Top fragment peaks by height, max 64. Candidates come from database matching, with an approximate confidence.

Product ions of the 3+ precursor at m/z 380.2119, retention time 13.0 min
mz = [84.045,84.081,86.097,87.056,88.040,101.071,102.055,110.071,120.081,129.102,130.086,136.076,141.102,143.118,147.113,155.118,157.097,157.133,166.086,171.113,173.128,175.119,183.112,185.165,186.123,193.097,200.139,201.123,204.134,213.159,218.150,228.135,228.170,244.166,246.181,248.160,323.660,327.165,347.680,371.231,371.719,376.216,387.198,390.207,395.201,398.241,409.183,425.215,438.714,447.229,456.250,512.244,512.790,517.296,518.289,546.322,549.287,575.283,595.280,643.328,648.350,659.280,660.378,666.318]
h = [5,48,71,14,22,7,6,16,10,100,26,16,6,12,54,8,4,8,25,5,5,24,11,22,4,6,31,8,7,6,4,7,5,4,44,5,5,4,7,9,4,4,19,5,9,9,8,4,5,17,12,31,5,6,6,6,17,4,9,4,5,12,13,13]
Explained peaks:
y1 +K: 147.113
y2 +V: 246.181
y5 +GVD: 517.296
y8++ +KEH: 456.250
y9++ +L: 512.790
b2 +NL: 228.135
b8++: 447.229
y1-H2O: 129.102
y1-NH3: 130.086
y2-H2O: 228.170
b8-NH3++: 438.714
a1: 87.056
a2: 200.139
int. LKE: 371.231
int. KEH: 395.201
int. HGVD: 409.183
imm. E-H2O: 84.045
imm. K-NH3: 84.081
imm. L/I: 86.097
imm. D: 88.040
imm. E: 102.055
imm. H: 110.071
Candidate sequences: {"NLKEHGVDVK": 0.98}
Mods: none; Chemical formula: C49H83N15O16; Calculated mass: 1137.6142 Da; Precursor mass error: -0.3 ppm; Explained intensity: 57%; Cleavages seen: 5 of 9; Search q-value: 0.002; Residues whose order the peaks leave open: K3-H5, G6-D8

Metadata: Digestion enzyme: trypsin.